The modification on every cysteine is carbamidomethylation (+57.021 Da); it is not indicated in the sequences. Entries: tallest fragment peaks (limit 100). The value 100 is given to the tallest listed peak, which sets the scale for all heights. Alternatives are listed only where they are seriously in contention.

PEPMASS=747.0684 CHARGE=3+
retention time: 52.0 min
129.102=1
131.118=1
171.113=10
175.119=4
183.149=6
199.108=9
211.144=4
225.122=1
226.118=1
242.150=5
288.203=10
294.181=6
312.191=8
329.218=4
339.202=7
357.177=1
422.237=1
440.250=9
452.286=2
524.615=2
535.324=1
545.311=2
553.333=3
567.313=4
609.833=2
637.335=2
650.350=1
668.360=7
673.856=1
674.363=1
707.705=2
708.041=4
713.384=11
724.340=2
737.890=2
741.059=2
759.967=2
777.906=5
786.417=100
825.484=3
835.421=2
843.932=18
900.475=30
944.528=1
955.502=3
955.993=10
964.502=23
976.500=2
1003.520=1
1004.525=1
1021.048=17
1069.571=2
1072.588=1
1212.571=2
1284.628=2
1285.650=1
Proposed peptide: TPLQLDPQQEQQLFRRLE
Conf.: very strong, 99%
Modified residues: none
Formula: C98H159N29O31
Error: +3.4 ppm
Share of listed intensity explained: 88%
Measured neutral mass: 2238.183 Da
Order not shown by the fragments: Q11-E18
Marked peaks: y8++ at 545.311; y9++ at 609.833; y10++ at 673.856; y11++ at 737.890; y12++ at 786.417; y13++ at 843.932; y14++ at 900.475; y15++ at 964.502; y16++ at 1021.048; y17++ at 1069.571; y17+++ at 713.384; b2 at 199.108; b3 at 312.191; b4 at 440.250; b5 at 553.333; b6 at 668.360; y7-NH3 at 944.528; y8-NH3 at 1072.588; y12-NH3++ at 777.906; y13-NH3++ at 835.421; y15-H2O++ at 955.502; y15-NH3++ at 955.993; b3-H2O at 294.181; b4-H2O at 422.237; b5-H2O at 535.324; b6-H2O at 650.350; b9-H2O at 1003.520; a2 at 171.113; prec-H2O+++ at 741.059; int(PL-CO) at 183.149; int(PL) at 211.144; int(PQ) at 226.118; int(LQ) at 242.150; int(PLQ) at 339.202; int(QLD) at 357.177; int(PLQL) at 452.286; int(PLQLD) at 567.313; y10++ 13C at 674.363; b9-H2O 13C at 1004.525

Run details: Organism: Homo sapiens. Fragmentation mode: HCD.